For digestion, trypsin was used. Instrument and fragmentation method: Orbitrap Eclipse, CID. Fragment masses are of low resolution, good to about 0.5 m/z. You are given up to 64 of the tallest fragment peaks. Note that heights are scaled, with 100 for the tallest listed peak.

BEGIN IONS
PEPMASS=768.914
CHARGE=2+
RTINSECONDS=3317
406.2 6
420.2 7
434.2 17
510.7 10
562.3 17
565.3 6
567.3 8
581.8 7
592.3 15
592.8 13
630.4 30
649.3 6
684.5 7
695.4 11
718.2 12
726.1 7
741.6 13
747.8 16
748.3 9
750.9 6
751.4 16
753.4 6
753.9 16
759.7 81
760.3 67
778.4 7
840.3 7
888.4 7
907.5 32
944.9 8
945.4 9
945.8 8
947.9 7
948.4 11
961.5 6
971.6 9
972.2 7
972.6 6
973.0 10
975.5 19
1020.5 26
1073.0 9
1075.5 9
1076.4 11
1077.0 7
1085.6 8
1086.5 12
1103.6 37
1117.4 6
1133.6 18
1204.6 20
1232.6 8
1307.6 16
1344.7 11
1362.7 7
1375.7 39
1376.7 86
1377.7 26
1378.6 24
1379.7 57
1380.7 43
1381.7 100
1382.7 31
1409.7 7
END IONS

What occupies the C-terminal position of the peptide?
Arginine, symbol R.

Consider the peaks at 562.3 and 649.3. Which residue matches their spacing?
A gap of 87.0 fits serine (S), residue mass 87.0.

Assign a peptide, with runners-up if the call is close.
(+304.21)-EQSEELLASAR
How sure: very high
Competing matches: -

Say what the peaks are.
630.4 y6, 888.4 y8, 975.5 y9, 1103.6 y10, 434.2 b1, 562.3 b2, 649.3 b3, 778.4 b4, 907.5 b5, 1020.5 b6, 1133.6 b7, 1204.6 b8, 1362.7 b10, 1085.6 y10-H2O, 1086.5 y10-NH3, 1344.7 b10-H2O, 406.2 a1, 759.7 parent-H2O^2